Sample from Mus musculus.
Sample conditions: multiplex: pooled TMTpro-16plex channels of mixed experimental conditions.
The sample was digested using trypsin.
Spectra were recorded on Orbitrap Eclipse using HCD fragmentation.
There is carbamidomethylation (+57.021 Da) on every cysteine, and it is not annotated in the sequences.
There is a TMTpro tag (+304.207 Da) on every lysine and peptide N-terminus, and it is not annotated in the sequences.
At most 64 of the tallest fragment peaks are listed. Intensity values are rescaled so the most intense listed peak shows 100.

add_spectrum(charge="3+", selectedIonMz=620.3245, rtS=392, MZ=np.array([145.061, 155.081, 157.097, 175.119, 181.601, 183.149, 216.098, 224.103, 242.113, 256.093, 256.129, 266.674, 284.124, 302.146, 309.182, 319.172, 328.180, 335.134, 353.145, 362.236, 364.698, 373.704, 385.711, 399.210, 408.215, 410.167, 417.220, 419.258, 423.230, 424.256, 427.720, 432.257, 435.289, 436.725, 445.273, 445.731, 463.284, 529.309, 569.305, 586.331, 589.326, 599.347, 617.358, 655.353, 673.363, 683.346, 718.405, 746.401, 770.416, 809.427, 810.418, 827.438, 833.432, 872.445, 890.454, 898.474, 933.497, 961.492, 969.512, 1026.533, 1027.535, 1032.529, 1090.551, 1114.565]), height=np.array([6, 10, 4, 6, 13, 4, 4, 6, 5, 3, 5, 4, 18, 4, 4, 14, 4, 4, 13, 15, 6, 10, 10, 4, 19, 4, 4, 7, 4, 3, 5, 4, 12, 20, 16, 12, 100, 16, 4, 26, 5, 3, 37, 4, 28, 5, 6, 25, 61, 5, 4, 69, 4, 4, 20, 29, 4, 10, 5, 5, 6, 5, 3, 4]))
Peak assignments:
* 175.119 = y1
* 319.172 = y3
* 432.257 = y4
* 529.309 = y5
* 586.331 = y6
* 673.363 = y7
* 770.416 = y8
* 385.711 = y8++
* 827.438 = y9
* 898.474 = y10
* 969.512 = y11
* 1026.533 = y12
* 362.236 = b1
* 463.284 = b2
* 617.358 = b4
* 746.401 = b5
* 833.432 = b6
* 890.454 = b7
* 961.492 = b8
* 1032.529 = b9
* 302.146 = y3-NH3
* 569.305 = y6-NH3
* 655.353 = y7-H2O
* 328.180 = y7-H2O++
* 809.427 = y9-H2O
* 810.418 = y9-NH3
* 445.273 = b2-H2O
* 599.347 = b4-H2O
* 872.445 = b7-H2O
* 435.289 = a2
* 718.405 = a5
* 933.497 = a8
* 145.061 = internal SG
* 155.081 = internal PG
* 216.098 = internal SGA
* 224.103 = internal GPS-H2O
* 242.113 = internal GPS
* 256.129 = internal TPG
* 284.124 = internal PGE
* 1027.535 = y12 M+1
Leading candidate: GTPGESGAAGPSGPIGSR - very strong
PTMs: only the fixed ones
Monoisotopic mass: 1857.9505 Da
Mass error: +0.6 ppm
Cleavages seen: 15 of 17
Taxon: Mus musculus
Observed mass: 1857.952 Da